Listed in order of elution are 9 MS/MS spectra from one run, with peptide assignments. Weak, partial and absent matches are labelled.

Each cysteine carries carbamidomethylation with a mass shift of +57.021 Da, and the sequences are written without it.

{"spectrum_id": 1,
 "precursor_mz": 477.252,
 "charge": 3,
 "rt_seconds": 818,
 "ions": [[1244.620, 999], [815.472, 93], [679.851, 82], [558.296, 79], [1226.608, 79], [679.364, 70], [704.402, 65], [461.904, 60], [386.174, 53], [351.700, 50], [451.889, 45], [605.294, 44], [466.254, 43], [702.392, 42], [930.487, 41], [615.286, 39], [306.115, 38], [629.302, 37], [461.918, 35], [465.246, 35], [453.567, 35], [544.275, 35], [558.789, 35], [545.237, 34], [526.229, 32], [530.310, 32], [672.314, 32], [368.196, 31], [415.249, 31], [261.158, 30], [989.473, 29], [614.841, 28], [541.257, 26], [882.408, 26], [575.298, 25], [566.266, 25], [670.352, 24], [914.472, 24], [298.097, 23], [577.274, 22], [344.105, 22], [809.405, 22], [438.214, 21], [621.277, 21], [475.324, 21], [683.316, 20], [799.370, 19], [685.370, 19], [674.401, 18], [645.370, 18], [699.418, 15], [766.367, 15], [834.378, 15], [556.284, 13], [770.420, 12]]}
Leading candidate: ALENADLGGDRLGK with an M+1 precursor
Conf.: 0.95
Peaks accounted for:
y12+	1244.620
y8+	815.472
y11++	558.296
y12-H2O+	1226.608
y13++	679.364
y7++	351.700
y7+	702.392
y9+	930.487
y13-H2O++	670.352
y7-NH3+	685.370
y6+	645.370
b8-H2O+	766.367

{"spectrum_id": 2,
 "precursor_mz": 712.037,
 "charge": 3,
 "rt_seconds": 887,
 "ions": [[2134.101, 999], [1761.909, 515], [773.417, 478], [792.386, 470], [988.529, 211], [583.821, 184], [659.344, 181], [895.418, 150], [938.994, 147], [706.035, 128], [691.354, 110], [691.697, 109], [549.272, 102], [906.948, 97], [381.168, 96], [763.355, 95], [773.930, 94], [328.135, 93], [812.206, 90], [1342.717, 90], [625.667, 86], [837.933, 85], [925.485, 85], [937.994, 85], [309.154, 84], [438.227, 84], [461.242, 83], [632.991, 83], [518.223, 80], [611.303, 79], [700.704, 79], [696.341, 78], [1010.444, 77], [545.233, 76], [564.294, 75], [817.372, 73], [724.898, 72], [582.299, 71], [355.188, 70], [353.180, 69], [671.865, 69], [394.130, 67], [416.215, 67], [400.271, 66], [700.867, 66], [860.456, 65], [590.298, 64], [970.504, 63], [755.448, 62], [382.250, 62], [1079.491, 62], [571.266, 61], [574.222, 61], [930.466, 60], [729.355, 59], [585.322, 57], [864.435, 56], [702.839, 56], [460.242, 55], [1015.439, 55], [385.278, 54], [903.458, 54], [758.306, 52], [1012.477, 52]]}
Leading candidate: GTTISEPEKGTLKPFGSEQK
Conf.: 0.90
Peaks accounted for:
parent+	2134.101
y16+	1761.909
y14++	773.417
y7+	792.386
y18++	988.529
parent-H2O+++	706.035
b13+	1342.717
y17+++	625.667
y15++	837.933
y17++	937.994
internal-PFGSE	518.223
y13++	724.898
b13++	671.865
internal-EKGT	416.215
b6-H2O+	571.266
b18++	930.466
b5+	460.242
y8-NH3+	903.458

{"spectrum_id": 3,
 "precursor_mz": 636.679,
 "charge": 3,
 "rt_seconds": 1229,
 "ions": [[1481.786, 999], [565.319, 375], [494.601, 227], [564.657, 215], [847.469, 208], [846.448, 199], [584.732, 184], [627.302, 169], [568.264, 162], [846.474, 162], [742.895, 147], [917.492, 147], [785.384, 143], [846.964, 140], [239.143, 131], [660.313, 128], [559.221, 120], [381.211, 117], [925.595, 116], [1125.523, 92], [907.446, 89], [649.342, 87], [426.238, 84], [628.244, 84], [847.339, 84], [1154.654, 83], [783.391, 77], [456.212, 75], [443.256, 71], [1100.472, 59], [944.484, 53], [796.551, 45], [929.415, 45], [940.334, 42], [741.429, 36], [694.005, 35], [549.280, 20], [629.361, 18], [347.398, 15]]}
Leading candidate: SQPIPETNDEPVKVVVR with an M+1 precursor
Conf.: 0.80
Peaks accounted for:
y13+	1481.786
y15+++	564.657
y15++	846.474
y8+	925.595
b4+	426.238
y10+	1154.654
y7+	796.551

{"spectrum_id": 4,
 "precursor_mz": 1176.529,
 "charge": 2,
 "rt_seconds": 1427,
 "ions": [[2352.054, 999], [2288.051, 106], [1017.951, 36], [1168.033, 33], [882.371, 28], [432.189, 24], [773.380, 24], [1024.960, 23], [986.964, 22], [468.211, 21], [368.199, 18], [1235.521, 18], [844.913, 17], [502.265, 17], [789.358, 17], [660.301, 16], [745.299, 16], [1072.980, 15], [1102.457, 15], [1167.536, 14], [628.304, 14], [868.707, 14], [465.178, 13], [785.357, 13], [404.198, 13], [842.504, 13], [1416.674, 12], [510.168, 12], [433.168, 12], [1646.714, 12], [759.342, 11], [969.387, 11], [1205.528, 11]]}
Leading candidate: M[Oxidation]GINPIMM[Dioxidation]SAGELESGNAGEPAK
Conf.: 0.25
Close rivals: M[Oxidation]GINPIM[Dioxidation]MSAGELESGNAGEPAK - 0.05
Peaks accounted for, taking the likeliest candidate:
parent+	2352.054
y20++	1017.951
parent-NH3++	1168.033
b4+	432.189
b7+	773.380
parent-H2O++	1167.536
a4+	404.198
y15+	1416.674

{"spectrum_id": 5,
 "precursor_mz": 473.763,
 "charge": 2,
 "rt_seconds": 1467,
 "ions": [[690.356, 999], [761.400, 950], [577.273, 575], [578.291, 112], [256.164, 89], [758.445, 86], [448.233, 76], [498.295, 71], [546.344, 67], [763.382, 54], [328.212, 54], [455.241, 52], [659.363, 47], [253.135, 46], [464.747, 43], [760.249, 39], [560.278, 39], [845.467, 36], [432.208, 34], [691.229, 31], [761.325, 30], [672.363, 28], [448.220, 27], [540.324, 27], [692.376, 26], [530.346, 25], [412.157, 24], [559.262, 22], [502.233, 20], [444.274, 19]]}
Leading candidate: ALALELCR with an M+1 precursor
Conf.: 0.98
Peaks accounted for:
y5+	690.356
y6+	761.400
y4+	577.273
b3+	256.164
y3+	448.233
b5+	498.295
parent-NH3++	464.747
y4-H2O+	559.262

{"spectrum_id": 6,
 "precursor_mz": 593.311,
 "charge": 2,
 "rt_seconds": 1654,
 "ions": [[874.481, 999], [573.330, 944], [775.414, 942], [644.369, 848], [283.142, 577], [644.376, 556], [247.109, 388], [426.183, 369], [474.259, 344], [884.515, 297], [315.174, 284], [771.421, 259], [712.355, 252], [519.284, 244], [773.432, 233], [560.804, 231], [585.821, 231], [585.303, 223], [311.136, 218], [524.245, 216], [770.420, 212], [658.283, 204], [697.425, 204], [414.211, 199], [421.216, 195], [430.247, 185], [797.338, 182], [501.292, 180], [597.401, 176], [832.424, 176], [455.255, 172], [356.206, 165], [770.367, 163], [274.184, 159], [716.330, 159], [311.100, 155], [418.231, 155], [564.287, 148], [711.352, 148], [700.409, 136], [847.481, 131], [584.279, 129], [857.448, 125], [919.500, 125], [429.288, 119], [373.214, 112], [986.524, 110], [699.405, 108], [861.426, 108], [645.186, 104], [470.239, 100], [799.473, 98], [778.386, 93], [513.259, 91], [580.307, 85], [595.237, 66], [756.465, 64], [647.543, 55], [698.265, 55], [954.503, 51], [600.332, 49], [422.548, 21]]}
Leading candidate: FYVMAVTPTR with an M+1 precursor
Conf.: 0.99
Peaks accounted for:
y8+	874.481
y5+	573.330
y7+	775.414
a2+	283.142
y6+	644.376
y4+	474.259
b6+ isotope	712.355
y9++	519.284
b2+	311.136
b6+	711.352
y8-NH3+	857.448
y3+	373.214

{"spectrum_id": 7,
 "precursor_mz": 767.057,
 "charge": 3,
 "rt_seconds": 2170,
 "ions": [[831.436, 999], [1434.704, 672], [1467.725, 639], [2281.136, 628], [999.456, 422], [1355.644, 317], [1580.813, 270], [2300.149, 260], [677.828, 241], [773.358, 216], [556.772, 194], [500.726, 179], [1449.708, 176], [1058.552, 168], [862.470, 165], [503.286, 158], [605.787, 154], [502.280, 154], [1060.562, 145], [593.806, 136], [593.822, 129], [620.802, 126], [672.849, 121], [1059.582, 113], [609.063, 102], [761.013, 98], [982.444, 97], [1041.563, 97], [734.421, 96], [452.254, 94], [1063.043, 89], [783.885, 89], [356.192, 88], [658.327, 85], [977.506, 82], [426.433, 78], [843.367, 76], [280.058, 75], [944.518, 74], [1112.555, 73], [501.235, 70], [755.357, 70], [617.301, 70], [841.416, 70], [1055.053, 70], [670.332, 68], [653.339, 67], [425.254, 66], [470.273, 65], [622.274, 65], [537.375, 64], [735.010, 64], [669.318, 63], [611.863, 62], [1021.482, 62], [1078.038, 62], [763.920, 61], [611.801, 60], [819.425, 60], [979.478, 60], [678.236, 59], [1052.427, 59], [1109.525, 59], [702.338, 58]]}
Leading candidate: QAKAMQDPEIQNILTDPVMR with an M+1 precursor
Conf.: 0.99
Peaks accounted for:
y7+	831.436
b13+	1467.725
b9+	999.456
b14+	1580.813
b12++	677.828
b7+	773.358
b10++	556.772
b13-H2O+	1449.708
y9+	1058.552
y4+ isotope	503.286
y4+	502.280
y10++	593.822
b11++	620.802
b9-NH3+	982.444
internal-IQN	356.192
b6+	658.327
y8+	944.518
b10+	1112.555
b7-H2O+	755.357
y5+	617.301
b15++	841.416
b12-NH3++	669.318
b11-H2O++	611.801

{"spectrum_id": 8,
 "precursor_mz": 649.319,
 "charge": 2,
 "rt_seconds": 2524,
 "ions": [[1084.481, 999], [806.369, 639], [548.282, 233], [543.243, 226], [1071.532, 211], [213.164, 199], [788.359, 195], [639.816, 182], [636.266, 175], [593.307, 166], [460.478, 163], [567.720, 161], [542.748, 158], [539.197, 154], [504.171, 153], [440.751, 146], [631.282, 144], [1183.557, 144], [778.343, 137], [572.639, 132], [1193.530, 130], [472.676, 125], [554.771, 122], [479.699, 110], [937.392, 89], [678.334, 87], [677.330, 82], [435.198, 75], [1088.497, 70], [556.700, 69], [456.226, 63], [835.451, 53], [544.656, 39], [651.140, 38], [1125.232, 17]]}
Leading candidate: LVFMEELMER with an M+1 precursor
Conf.: 0.99
Peaks accounted for:
y8+	1084.481
y6+	806.369
y4+	548.282
b2+	213.164
y6-H2O+	788.359
parent-H2O++	639.816
y8++	542.748
y9+	1183.557
y5+ isotope	678.334
y5+	677.330
y3+	435.198

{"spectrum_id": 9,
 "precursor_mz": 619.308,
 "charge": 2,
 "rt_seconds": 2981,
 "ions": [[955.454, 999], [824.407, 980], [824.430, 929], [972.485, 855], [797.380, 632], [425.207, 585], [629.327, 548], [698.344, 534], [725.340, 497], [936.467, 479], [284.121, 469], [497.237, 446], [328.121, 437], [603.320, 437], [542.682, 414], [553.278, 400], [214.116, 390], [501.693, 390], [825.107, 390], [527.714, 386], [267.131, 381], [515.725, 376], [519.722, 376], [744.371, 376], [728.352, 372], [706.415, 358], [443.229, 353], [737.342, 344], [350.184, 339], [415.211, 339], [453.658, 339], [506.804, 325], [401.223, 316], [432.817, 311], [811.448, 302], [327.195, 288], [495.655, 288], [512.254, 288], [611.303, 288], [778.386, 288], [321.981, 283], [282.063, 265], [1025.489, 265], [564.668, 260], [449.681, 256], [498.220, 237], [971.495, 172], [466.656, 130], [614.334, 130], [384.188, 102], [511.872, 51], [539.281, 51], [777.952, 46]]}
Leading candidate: VNLDPEGVFTF
Conf.: 0.80
Peaks accounted for:
b8+	824.407
b7+	725.340
b2+	214.116
y2+	267.131
b3+	327.195
b5+	539.281

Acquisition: The sample was obtained from Nicotiana benthamiana. The sample: material: leaf; treatment: TurboID-EYFP-p14 (bait); extract: streptavidin enrichment of biotinylated proteins; dose: 200 µM biotin; time: 40 h post-infiltration plus 6 h biotin; method: timsTOF Pro 2, DDA. Proteins were digested with trypsin.